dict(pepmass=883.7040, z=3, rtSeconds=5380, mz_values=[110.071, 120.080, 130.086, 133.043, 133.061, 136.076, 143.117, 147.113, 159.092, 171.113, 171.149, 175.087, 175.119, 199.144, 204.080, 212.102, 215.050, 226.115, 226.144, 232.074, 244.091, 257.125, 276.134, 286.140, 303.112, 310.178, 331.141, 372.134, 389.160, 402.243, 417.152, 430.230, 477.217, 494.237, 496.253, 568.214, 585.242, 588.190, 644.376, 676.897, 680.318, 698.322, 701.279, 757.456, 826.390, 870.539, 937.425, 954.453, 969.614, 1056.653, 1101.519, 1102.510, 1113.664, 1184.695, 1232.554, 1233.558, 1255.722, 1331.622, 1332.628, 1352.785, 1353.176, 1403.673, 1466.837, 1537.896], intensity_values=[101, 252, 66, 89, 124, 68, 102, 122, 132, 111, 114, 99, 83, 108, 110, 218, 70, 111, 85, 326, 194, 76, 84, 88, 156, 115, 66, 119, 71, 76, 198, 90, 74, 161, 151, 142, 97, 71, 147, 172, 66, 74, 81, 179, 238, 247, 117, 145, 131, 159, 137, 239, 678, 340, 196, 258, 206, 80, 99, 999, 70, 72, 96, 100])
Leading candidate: DQDNDLNTGNC(+57.02)AVMFQGAW(+15.99)WYK (0.70); other (0.30)
Matched peaks:
m/z 147.113: y1 +K
m/z 310.178: y2 +Y
m/z 496.253: y3 +W
m/z 698.322: y4 +W(+15.99)
m/z 826.390: y6 +GA
m/z 954.453: y7 +Q
m/z 1101.519: y8 +F
m/z 1232.554: y9 +M
m/z 1331.622: y10 +V
m/z 244.091: b2 +DQ
m/z 588.190: b5 +DND
m/z 701.279: b6 +L
m/z 130.086: y1-NH3
m/z 680.318: y4-H2O
m/z 937.425: y7-NH3
m/z 257.125: internal-QGA
m/z 331.141: internal-GAW(+15.99)
m/z 120.080: imm. F
m/z 133.043: imm. C(cam)
m/z 136.076: imm. Y
m/z 159.092: imm. W
m/z 1233.558: y9 13C
m/z 1332.628: y10 13C

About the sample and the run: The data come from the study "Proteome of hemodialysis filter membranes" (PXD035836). The sample originates from Homo sapiens. Digestion was done with trypsin. The data were collected using HCD fragmentation.